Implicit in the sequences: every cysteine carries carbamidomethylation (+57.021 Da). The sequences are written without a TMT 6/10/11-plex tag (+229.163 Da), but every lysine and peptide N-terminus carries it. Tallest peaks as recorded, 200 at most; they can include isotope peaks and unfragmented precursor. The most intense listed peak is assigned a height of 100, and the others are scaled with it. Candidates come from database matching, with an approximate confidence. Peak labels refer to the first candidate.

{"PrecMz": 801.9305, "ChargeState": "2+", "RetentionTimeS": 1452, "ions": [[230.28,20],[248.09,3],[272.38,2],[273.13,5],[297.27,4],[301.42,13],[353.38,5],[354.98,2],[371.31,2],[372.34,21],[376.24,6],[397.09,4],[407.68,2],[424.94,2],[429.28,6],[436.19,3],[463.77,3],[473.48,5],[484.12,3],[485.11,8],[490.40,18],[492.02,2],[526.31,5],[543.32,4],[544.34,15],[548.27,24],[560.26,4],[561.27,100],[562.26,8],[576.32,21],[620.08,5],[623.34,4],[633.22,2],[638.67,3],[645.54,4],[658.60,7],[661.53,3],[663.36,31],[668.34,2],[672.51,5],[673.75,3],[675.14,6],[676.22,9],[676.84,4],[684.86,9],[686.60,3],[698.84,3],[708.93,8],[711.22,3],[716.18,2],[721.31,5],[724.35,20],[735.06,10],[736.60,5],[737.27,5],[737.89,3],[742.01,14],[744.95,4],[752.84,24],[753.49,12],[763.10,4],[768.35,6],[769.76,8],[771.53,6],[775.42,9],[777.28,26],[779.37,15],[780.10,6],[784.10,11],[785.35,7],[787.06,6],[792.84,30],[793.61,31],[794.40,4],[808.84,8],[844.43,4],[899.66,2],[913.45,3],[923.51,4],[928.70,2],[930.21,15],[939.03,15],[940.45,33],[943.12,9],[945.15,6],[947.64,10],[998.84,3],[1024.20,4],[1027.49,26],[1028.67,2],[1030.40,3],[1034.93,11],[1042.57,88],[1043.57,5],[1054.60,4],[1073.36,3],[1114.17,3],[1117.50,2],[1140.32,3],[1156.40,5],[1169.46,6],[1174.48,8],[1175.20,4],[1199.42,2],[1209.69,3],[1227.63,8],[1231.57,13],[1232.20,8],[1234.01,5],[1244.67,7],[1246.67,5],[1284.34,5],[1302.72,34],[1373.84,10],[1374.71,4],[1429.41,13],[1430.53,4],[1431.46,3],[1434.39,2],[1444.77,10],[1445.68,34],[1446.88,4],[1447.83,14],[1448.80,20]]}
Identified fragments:
| m/z | ion |
|---|---|
| 376.24 | y(1) |
| 490.40 | y(2) |
| 561.27 | y(3) |
| 676.22 | y(4) |
| 777.28 | y(5) |
| 940.45 | y(6) |
| 1027.49 | y(7) |
| 1174.48 | y(8) |
| 1231.57 | y(9) |
| 1302.72 | y(10) |
| 301.42 | b(1) |
| 372.34 | b(2) |
| 429.28 | b(3) |
| 576.32 | b(4) |
| 663.36 | b(5) |
| 1042.57 | b(8) |
| 1227.63 | b(10) |
| 543.32 | y(3)-18 |
| 544.34 | y(3)-17 |
| 923.51 | y(6)-17 |
| 1209.69 | b(10)-18 |
| 273.13 | a(1) |
| 548.27 | a(4) |
| 792.84 | precursor-18(2+) |
| 562.26 | y(3) iso1 |
| 1028.67 | y(7) iso1 |
| 1043.57 | b(8) iso1 |
Assignment: AAGFSYTDANK
Confidence in the match: 99%
Mods: only the fixed ones | Chemical formula: C66[13C]8H113N15[15N]2O22 | Monoisotopic mass: 1601.8455 Da | Mass error: +0.6 ppm | Intensity explained: 47% | Protein's organism: Mus musculus | Residues whose order the peaks leave open: none

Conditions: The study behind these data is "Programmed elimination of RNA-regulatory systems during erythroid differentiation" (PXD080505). Species in the dataset: Homo sapiens and Mus musculus. Sample details: material: sorted blood reticulocytes; method: TMT multiplexed, SPS-MS3 with FAIMS; fraction: BPRP fraction 07. The peptides result from digestion with trypsin. The fragments were produced by CID. Fragment m/z values are accurate only to about 0.5.